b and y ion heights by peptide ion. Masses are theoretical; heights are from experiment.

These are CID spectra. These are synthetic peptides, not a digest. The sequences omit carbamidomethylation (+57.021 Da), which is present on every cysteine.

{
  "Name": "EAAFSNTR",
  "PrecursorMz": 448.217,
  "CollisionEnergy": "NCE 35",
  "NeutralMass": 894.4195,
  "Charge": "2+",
  "Mz": [175.119, 201.087, 239.124, 272.124, 276.167, 312.659, 348.177, 390.210, 419.193, 477.242, 506.225, 620.267, 624.310, 695.347, 721.315, 766.384],
  "rel": [45, 11, 3, 16, 18, 30, 74, 82, 20, 100, 21, 16, 33, 22, 7, 25],
  "assignment": ["y1", "b2", "y4^2+", "b3", "y2", "y5^2+", "y6^2+", "y3", "b4", "y4", "b5", "b6", "y5", "y6", "b7", "y7"]
}

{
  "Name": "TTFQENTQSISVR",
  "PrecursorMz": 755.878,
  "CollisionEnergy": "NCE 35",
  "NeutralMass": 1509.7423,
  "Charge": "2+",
  "Mz": [274.187, 345.201, 350.171, 361.219, 395.725, 474.303, 478.230, 517.267, 561.336, 581.297, 607.272, 654.831, 689.394, 705.355, 721.315, 790.442, 822.363, 904.485, 950.421, 1033.527, 1037.453, 1150.537, 1161.586, 1237.570, 1308.654, 1336.638, 1409.702],
  "rel": [6, 1, 2, 93, 1, 22, 9, 1, 62, 12, 16, 100, 32, 3, 11, 31, 8, 59, 14, 65, 7, 25, 26, 4, 9, 5, 1],
  "assignment": ["y2", "y6^2+", "b3", "y3", "y7^2+", "y4", "b4", "y9^2+", "y5", "y10^2+", "b5", "y11^2+", "y6", "y12^2+", "b6", "y7", "b7", "y8", "b8", "y9", "b9", "b10", "y10", "b11", "y11", "b12", "y12"]
}

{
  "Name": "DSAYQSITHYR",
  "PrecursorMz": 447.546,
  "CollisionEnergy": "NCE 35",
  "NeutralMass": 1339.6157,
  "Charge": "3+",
  "Mz": [175.119, 203.066, 238.124, 274.103, 288.648, 338.182, 345.190, 388.706, 437.167, 452.735, 475.241, 502.228, 565.225, 576.289, 583.759, 613.302, 652.257, 689.373, 765.341, 776.405, 866.389, 904.464, 1003.448],
  "rel": [75, 100, 20, 31, 24, 26, 17, 96, 27, 50, 28, 2, 7, 41, 1, 25, 3, 12, 1, 11, 1, 1, 1],
  "assignment": ["y1", "b2", "y3^2+", "b3", "y4^2+", "y2", "y5^2+", "y6^2+", "b4", "y7^2+", "y3", "b9^2+", "b5", "y4", "b10^2+", "y10^2+", "b6", "y5", "b7", "y6", "b8", "y7", "b9"]
}

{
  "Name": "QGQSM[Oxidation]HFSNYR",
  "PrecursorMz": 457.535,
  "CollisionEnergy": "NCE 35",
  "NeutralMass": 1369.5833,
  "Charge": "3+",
  "Mz": [175.119, 186.087, 226.616, 270.132, 314.146, 338.182, 343.666, 401.178, 412.196, 416.674, 460.190, 485.714, 517.211, 529.230, 539.257, 548.213, 593.259, 598.743, 621.770, 686.326, 823.385],
  "rel": [1, 3, 1, 1, 1, 3, 6, 1, 30, 3, 1, 34, 1, 100, 12, 1, 7, 1, 7, 7, 1],
  "assignment": ["y1", "b2", "y3^2+", "y4^2+", "b3", "y2", "y5^2+", "b4", "y6^2+", "b7^2+", "b8^2+", "y7^2+", "b9^2+", "y8^2+", "y4", "b5", "y9^2+", "b10^2+", "y10^2+", "y5", "y6"]
}

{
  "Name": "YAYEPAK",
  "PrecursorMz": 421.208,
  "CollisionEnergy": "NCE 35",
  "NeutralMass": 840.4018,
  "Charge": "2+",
  "Mz": [147.113, 218.150, 222.626, 235.108, 304.158, 315.203, 398.171, 444.245, 527.214, 607.309, 624.266, 678.346, 695.304],
  "rel": [1, 1, 1, 35, 1, 7, 7, 7, 3, 100, 1, 13, 3],
  "assignment": ["y1", "y2", "y4^2+", "b2", "y5^2+", "y3", "b3", "y4", "b4", "y5", "b5", "y6", "b6"]
}

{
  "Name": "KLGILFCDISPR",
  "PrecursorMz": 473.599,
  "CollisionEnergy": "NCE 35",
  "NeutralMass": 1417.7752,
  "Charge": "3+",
  "Mz": [175.119, 180.106, 236.648, 242.186, 263.192, 272.172, 294.161, 299.208, 336.726, 359.204, 374.176, 412.292, 416.741, 447.711, 472.288, 504.253, 525.376, 530.797, 560.795, 574.313, 587.315, 589.305, 645.847, 672.444, 747.345, 832.475, 894.414, 947.502, 1060.586, 1147.618],
  "rel": [4, 1, 7, 2, 1, 15, 6, 1, 8, 100, 45, 40, 52, 35, 1, 29, 34, 40, 4, 8, 68, 10, 6, 29, 14, 5, 1, 10, 1, 1],
  "assignment": ["y1", "y3^2+", "y4^2+", "b2", "b5^2+", "y2", "y5^2+", "b3", "b6^2+", "y3", "y6^2+", "b4", "b7^2+", "y7^2+", "y4", "y8^2+", "b5", "b9^2+", "y9^2+", "b10^2+", "y5", "y10^2+", "y11^2+", "b6", "y6", "b7", "y7", "b8", "b9", "b10"]
}

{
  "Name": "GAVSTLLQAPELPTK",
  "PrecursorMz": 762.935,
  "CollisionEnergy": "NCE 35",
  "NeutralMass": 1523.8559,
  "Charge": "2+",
  "Mz": [228.134, 248.160, 315.166, 345.213, 378.219, 416.214, 442.248, 458.297, 529.298, 555.332, 587.340, 642.382, 649.372, 684.393, 698.906, 734.424, 755.430, 770.441, 841.478, 883.488, 938.531, 996.572, 1067.573, 1109.656, 1180.657, 1210.704, 1277.710, 1297.736, 1378.758, 1396.805],
  "rel": [1, 1, 1, 43, 1, 2, 1, 11, 10, 1, 2, 16, 5, 100, 5, 8, 47, 4, 59, 42, 1, 37, 6, 7, 52, 3, 1, 3, 3, 1],
  "assignment": ["b3", "y2", "b4", "y3", "y7^2+", "b5", "y8^2+", "y4", "b6", "y10^2+", "y5", "b7", "y12^2+", "y6", "y13^2+", "y14^2+", "y7", "b8", "b9", "y8", "b10", "y9", "b11", "y10", "b12", "y11", "b13", "y12", "b14", "y13"]
}